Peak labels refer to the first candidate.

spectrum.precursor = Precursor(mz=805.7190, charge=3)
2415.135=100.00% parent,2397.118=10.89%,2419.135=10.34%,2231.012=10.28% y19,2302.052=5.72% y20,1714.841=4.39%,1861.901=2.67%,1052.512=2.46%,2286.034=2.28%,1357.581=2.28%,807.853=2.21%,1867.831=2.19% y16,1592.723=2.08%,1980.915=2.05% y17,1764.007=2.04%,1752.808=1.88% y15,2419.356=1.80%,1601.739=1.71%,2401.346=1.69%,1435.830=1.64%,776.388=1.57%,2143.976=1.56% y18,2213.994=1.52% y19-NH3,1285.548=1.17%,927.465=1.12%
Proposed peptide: LASYLDKVQALEEANNDLENK, carrying a potassium ion in place of a proton (+37.956 Da) at an undetermined site (possible)

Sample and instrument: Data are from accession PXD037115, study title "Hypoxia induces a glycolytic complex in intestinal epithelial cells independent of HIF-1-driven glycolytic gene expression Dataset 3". Source organism: Homo sapiens. Conditions of this sample: strain: Caco-2; material: cells. Digest: trypsin. Instrument for these spectra: Q Exactive. Charge deconvolution was applied to those fragments whose charge was readable.